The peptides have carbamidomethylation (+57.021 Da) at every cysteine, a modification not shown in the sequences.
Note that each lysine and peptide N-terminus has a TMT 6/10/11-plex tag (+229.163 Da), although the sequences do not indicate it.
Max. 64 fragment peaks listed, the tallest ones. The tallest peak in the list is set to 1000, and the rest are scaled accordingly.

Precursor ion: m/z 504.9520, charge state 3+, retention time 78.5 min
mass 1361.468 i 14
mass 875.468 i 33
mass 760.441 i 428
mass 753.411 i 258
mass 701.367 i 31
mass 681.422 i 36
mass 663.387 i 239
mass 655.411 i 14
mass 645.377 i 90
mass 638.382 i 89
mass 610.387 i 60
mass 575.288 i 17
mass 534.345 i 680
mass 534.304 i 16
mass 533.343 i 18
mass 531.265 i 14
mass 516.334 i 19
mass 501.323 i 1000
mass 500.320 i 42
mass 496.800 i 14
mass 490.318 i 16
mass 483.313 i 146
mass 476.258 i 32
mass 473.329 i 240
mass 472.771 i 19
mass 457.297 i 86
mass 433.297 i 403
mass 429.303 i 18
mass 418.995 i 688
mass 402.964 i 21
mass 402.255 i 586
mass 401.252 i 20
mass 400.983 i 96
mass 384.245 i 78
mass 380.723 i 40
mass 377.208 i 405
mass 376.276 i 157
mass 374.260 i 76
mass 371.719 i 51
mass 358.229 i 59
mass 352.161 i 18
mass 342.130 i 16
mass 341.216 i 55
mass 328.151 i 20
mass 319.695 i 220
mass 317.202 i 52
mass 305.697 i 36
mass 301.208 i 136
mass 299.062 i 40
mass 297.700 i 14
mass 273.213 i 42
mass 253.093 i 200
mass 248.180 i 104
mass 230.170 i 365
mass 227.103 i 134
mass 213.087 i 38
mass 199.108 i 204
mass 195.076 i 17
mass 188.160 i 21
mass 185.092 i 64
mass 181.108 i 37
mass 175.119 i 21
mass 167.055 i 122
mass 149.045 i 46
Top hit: ATVHDPETGK
Confidence: confident, 99%
Modified residues: only the fixed ones
Precursor mass error: -0.5 ppm
Explained intensity: 78%
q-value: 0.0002
Assignments:
mass 1361.468 i 14 assignment ?
mass 875.468 i 33 assignment y6+
mass 760.441 i 428 assignment y5+
mass 753.411 i 258 assignment b5+
mass 701.367 i 31 assignment ?
mass 681.422 i 36 assignment ?
mass 663.387 i 239 assignment y4+
mass 655.411 i 14 assignment ?
mass 645.377 i 90 assignment y4-H2O+
mass 638.382 i 89 assignment b4+
mass 610.387 i 60 assignment a4+
mass 575.288 i 17 assignment ?
mass 534.345 i 680 assignment y3+
mass 534.304 i 16 assignment ?
mass 533.343 i 18 assignment ?
mass 531.265 i 14 assignment ?
mass 516.334 i 19 assignment y3-H2O+
mass 501.323 i 1000 assignment b3+
mass 500.320 i 42 assignment ?
mass 496.800 i 14 assignment ?
mass 490.318 i 16 assignment ?
mass 483.313 i 146 assignment b3-H2O+
mass 476.258 i 32 assignment ?
mass 473.329 i 240 assignment a3+
mass 472.771 i 19 assignment ?
mass 457.297 i 86 assignment ?
mass 433.297 i 403 assignment y2+
mass 429.303 i 18 assignment ?
mass 418.995 i 688 assignment ?
mass 402.964 i 21 assignment ?
mass 402.255 i 586 assignment b2+
mass 401.252 i 20 assignment ?
mass 400.983 i 96 assignment ?
mass 384.245 i 78 assignment b2-H2O+
mass 380.723 i 40 assignment y5++
mass 377.208 i 405 assignment b5++
mass 376.276 i 157 assignment y1+
mass 374.260 i 76 assignment a2+
mass 371.719 i 51 assignment y5-H2O++
mass 358.229 i 59 assignment ?
mass 352.161 i 18 assignment internal-VHD
mass 342.130 i 16 assignment internal-DPE
mass 341.216 i 55 assignment ?
mass 328.151 i 20 assignment internal-PET
mass 319.695 i 220 assignment b4++
mass 317.202 i 52 assignment ?
mass 305.697 i 36 assignment ?
mass 301.208 i 136 assignment b1+
mass 299.062 i 40 assignment ?
mass 297.700 i 14 assignment ?
mass 273.213 i 42 assignment a1+
mass 253.093 i 200 assignment internal-HD
mass 248.180 i 104 assignment ?
mass 230.170 i 365 assignment tag ion
mass 227.103 i 134 assignment internal-PE
mass 213.087 i 38 assignment internal-DP
mass 199.108 i 204 assignment internal-PE-CO
mass 195.076 i 17 assignment ?
mass 188.160 i 21 assignment ?
mass 185.092 i 64 assignment internal-DP-CO
mass 181.108 i 37 assignment ?
mass 175.119 i 21 assignment ?
mass 167.055 i 122 assignment ?
mass 149.045 i 46 assignment ?

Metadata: Sample source (organism): Homo sapiens. Sample details: material: lung tissue; clinical group: never-smoker lung adenocarcinoma without EGFR or ALK alteration; extract: tryptic peptides, high-pH reversed-phase fraction, global proteome; fraction: 4. Proteolysis was carried out with trypsin. Peptides were fragmented with HCD and the spectra were recorded on Q Exactive.